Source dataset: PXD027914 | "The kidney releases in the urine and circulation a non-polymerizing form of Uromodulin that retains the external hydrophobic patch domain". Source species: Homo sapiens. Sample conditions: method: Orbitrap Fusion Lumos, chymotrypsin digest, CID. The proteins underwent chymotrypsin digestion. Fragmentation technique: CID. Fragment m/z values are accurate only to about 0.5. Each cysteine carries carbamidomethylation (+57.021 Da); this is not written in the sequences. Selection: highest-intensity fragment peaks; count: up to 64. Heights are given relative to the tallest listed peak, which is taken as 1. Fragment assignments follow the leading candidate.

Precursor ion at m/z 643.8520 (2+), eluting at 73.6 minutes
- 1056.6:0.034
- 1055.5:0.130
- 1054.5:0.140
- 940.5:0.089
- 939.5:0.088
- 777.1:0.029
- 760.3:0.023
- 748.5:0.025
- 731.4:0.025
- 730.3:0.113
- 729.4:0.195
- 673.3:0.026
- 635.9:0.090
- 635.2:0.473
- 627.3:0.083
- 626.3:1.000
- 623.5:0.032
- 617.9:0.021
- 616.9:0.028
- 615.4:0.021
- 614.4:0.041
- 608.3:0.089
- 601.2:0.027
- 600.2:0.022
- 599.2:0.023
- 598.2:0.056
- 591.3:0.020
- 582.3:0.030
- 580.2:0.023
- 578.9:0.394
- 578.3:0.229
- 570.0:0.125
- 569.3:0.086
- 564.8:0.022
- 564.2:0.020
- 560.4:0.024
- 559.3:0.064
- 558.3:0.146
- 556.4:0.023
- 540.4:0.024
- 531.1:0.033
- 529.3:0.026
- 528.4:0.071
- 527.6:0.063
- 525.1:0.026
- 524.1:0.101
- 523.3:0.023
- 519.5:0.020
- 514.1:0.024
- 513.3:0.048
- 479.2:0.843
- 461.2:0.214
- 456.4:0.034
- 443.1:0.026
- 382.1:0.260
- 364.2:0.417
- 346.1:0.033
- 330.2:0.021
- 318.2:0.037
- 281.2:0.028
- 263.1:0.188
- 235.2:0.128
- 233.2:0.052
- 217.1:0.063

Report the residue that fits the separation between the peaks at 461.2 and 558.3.
The separation is 97.1, consistent with proline (P) at residue mass 97.1.

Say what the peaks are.
233.2 y2 | 461.2 y4 | 558.3 y5 | 673.3 y6 | 760.3 y7 | 456.4 b4 | 614.4 b6 | 729.4 b7 | 939.5 b9 | 1054.5 b10 | 578.3 b11++ | 330.2 y3-H2O | 635.2 p-H2O++ | 559.3 y5 isotope | 615.4 b6 isotope | 730.3 b7 isotope

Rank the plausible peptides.
VRVTASDPLDTL
Assignment confidence: 99%

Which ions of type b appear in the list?
b4, b6, b7, b9, b10 and b11.

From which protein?
Complement C4-A (C4A, P0C0L4), residues 978 to 989; number of other genes with the same peptide: 1.